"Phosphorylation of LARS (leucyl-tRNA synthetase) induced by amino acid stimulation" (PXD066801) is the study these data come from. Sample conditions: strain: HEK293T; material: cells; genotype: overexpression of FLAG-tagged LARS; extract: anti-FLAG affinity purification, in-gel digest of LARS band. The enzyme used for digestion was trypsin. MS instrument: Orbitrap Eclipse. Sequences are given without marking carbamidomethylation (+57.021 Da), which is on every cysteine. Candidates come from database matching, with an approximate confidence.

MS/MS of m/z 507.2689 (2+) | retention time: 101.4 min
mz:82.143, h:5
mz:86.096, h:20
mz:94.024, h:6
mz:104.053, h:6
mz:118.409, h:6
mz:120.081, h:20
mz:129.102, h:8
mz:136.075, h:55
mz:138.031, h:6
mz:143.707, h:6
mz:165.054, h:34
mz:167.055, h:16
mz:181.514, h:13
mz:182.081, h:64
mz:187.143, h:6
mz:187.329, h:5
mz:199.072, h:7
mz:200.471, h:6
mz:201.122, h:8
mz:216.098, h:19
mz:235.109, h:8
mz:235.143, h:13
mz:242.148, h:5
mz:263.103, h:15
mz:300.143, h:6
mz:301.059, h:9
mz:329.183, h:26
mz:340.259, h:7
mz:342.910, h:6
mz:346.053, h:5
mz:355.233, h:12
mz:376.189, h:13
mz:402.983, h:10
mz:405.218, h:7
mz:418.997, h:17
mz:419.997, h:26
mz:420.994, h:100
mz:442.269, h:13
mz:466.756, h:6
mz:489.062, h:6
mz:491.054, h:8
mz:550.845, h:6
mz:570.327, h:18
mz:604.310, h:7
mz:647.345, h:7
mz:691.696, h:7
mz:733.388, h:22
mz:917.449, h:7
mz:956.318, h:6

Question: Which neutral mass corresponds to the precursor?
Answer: 1012.523 Da, which is the difference m/z − 1.00728 multiplied by 2.

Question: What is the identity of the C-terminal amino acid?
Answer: Residue: tyrosine (Y).

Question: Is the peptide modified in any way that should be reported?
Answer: No, nothing to report.

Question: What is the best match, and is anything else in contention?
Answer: SQLLQYVY, probability 99%

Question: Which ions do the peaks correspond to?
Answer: 182.081 = y1, 216.098 = b2, 329.183 = b3, 442.269 = b4, 570.327 = b5, 733.388 = b6, 199.072 = b2-NH3, 355.233 = internal QLL, 86.096 = imm. L/I, 136.075 = imm. Y

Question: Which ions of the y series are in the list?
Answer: y1.

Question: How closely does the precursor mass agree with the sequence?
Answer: The theoretical m/z is 507.2687, which gives an error of +0.3 ppm.